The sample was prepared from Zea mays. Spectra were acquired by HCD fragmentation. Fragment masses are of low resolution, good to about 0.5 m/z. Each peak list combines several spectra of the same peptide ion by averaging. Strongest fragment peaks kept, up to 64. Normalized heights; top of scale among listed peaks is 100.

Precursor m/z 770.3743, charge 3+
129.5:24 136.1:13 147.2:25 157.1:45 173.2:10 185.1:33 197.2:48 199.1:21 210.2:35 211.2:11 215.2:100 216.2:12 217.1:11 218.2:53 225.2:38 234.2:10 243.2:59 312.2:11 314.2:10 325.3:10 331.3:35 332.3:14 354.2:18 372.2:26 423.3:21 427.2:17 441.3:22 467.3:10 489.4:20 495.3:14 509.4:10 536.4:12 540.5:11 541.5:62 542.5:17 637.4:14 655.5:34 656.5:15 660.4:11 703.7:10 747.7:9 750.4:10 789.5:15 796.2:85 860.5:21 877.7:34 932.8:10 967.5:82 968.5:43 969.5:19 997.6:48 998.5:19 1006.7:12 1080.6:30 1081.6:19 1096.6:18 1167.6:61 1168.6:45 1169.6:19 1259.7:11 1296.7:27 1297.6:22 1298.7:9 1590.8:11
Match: AILEEYPSFYVHAEGNPSASK
Conf.: very strong
Mods: none
Calculated mass: 2308.1012 Da
Intensity explained: 28%
Order not fixed by the main ion series: A1-I2, S8-F9, G15-N16, P17-A19
Peak labels:
796.2: y15++
997.6: y10
157.1: a2
877.7: y16++
185.1: b2
147.2: y1
860.5: y9
489.4: y5
998.5: y10 isotope
1096.6: y11
427.2: b4
789.5: y8
136.1: immonium Y
1006.7: y18++
660.4: y7
1259.7: y12
1590.8: y15
234.2: y2
747.7: y14++